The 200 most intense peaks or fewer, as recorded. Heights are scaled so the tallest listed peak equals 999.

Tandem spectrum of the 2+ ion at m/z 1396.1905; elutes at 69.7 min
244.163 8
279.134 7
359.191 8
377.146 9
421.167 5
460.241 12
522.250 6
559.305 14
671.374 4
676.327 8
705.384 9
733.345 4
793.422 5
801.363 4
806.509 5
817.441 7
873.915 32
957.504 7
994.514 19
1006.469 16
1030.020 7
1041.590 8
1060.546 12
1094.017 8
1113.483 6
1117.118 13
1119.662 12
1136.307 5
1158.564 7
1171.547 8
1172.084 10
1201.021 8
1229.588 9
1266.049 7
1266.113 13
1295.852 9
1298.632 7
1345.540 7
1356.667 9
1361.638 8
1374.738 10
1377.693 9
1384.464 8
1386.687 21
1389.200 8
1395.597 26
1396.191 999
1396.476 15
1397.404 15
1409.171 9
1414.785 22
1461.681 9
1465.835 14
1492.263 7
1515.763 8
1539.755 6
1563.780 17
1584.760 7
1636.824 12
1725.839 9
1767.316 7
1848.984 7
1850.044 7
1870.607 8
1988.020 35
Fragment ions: 244.163 is y(2) | 359.191 is y(3) | 460.241 is y(4) | 559.305 is y(5) | 1563.780 is y(14) | 1266.113 is y(22)++ | 817.441 is b(7) | 671.374 is b(6)-H2O | 1396.191 is parent++
Rank 1: FLLDTVQTM(ox)YPSLQEYSSIVTDPK
Assignment confidence: strong
Formula: C126H195N27O42S | Precursor error: -0.3 ppm | Measured neutral mass: 2790.366 Da | Order taken from the database: F1-L2, L3-Q7, T8-Y10, P11-I19, P23-K24

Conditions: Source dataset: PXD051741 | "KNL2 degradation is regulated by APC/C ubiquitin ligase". Biological source: Arabidopsis thaliana. Sample conditions: extract: IgG bead affinity purification, in-gel tryptic digest. Proteins were subjected to digestion with trypsin. Data acquired on maXis.